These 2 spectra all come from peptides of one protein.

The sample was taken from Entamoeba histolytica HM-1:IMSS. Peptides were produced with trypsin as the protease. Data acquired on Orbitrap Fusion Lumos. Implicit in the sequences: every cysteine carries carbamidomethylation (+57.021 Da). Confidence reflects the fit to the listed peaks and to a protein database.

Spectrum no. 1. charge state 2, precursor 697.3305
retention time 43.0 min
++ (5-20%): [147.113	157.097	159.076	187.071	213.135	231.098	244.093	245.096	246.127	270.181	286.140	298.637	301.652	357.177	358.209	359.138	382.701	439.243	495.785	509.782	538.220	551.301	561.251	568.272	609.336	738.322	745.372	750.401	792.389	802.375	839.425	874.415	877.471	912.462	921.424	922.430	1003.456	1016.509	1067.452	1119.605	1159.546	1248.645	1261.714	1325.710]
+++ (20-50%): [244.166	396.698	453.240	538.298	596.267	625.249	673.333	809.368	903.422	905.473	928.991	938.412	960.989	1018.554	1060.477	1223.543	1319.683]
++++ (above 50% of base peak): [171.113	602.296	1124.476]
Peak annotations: 147.113 (y1 +K), 538.220 (y4 +M(+15.99)ED), 625.249 (y5 +S), 809.368 (y7 +AL), 938.412 (y8 +E), 1067.452 (y9 +E), 1124.476 (y10 +G), 1223.543 (y11 +V), 171.113 (b2 +AV), 270.181 (b3 +V), 561.251 (y5-64), 745.372 (y7-64), 874.415 (y8-64), 1003.456 (y9-64), 1060.477 (y10-64), 1159.546 (y11-64), 286.140 (int(VGE))
Best hit: AVVGEEALSM(+15.99)EDK
P(correct): 99%
Close rivals: n/a

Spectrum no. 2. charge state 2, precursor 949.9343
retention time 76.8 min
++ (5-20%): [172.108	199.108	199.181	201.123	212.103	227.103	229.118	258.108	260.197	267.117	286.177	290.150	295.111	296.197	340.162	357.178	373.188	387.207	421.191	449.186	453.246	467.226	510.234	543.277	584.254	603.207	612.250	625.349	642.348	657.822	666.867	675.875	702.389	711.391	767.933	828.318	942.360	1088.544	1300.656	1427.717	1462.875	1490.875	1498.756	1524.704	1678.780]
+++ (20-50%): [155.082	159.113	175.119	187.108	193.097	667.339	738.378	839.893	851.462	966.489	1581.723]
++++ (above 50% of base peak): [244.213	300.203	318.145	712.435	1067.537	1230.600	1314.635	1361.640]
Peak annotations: 175.119 (y1 +R), 467.226 (y3 +YE), 667.339 (y5 +SI), 738.378 (y6 +A), 851.462 (y7 +L), 966.489 (y8 +D), 1067.537 (y9 +T), 1230.600 (y10 +Y), 1361.640 (y11 +M), 1524.704 (y12 +Y), 1581.723 (y13 +G), 1678.780 (y14 +P), 839.893 (y14^2), 318.145 (b3 +GYP), 193.097 (a2), 290.150 (a3), 155.082 (int(PG)), 201.123 (int(SI)), 229.118 (int(DL)), 267.117 (int(YM-28)), 295.111 (int(YM)), 449.186 (int(PGYM)), 612.250 (int(PGYMY))
Best hit: GYPGYMYTDLASIYER
P(correct): 99%
Close rivals: n/a

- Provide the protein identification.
  Vacuolar proton pump subunit B (EHI_189850, A0A8U0WP39).

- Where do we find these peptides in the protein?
  GYPGYMYTDLASIYER (299-314), AVVGEEALSMEDK (414-426).

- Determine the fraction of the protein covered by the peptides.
  29 of 496 residues; coverage 6%.